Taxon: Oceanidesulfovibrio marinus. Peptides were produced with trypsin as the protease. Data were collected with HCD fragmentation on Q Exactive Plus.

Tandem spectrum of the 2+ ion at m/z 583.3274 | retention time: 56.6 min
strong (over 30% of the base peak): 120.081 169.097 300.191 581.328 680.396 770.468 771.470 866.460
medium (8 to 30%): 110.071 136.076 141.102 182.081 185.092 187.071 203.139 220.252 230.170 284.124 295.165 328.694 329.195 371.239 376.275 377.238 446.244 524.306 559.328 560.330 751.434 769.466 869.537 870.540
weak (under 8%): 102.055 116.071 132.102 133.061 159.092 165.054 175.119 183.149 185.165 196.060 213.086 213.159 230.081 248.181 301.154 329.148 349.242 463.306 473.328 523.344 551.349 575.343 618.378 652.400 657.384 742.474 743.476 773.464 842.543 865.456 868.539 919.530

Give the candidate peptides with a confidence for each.
(tmt)-FFGVADPAL (confidence 0.99)

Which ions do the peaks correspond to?
  866.460 b6
  300.191 y3
  680.396 b4
  120.081 Imm-F
  581.328 b3
  230.170 tag ion
  751.434 b5
  377.238 b1
  284.124 internal ADP
  203.139 y2
  524.306 b2
  652.400 a4
  132.102 y1
  349.242 a1

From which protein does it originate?
Electron transfer flavoprotein subunit alpha (E8L03_08895, A0ABX6NFP0), residues 62 to 70; number of other genes with the same peptide: 1.

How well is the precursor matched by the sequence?
The calculated value is m/z 583.3264, and the resulting error is +1.8 ppm.

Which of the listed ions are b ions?
b1, b2, b3, b4, b5 and b6.